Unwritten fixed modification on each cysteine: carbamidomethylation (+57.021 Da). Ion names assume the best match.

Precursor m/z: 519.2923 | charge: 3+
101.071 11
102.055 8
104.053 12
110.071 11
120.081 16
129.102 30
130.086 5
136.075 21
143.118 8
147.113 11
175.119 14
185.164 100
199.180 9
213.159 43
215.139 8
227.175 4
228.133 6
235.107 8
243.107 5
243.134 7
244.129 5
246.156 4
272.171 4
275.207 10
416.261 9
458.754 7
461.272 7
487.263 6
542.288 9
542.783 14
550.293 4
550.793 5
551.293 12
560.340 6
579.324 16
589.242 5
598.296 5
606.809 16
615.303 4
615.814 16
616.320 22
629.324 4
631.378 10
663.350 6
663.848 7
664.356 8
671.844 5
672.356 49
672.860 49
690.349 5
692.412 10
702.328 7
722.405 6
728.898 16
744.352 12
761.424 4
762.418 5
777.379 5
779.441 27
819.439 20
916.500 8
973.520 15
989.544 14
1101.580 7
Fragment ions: 101.071 is imm. Q | 102.055 is imm. E | 110.071 is imm. H | 136.075 is imm. Y | 175.119 is y1 | 185.164 is a2 | 199.180 is int LL-CO | 213.159 is b2 | 215.139 is int LE-CO | 227.175 is int LL | 243.134 is int LE | 246.156 is y2 | 416.261 is y4 | 458.754 is y8++ | 487.263 is y9++ | 542.288 is y10-H2O++ | 542.783 is y10-NH3++ | 551.293 is y10++ | 579.324 is y5 | 606.809 is y11-H2O++ | 615.814 is y11++ | 616.320 is y11++ 13C | 663.350 is y12-H2O++ | 663.848 is y12-NH3++ | 672.356 is y12++ | 672.860 is y12++ 13C | 692.412 is y6 | 728.898 is y13++ | 761.424 is y7-H2O | 762.418 is y7-NH3 | 779.441 is y7 | 916.500 is y8 | 973.520 is y9 | 1101.580 is y10
Ranking:
- VLLEQGHSIYGIAR: very strong
Modifications: none | Mass error: +2.1 ppm | Intensity explained: 69% | Species: Bacteroides intestinalis | Measured neutral mass: 1554.855 Da | Order not fixed by the main ion series: G11-I12
Probably co-isolated: IVINQGLGMAVADKK, 3+, precursor 519.63. Ions: 147.113 is y1 | 275.207 is y2 | 461.272 is y4 | 560.340 is y5 | 631.378 is y6 | 819.439 is y8 | 989.544 is y10

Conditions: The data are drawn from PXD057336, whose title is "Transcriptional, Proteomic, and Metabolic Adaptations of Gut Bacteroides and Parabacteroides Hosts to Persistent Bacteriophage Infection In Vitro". Digested with trypsin. These are HCD spectra acquired on Orbitrap Exploris 480.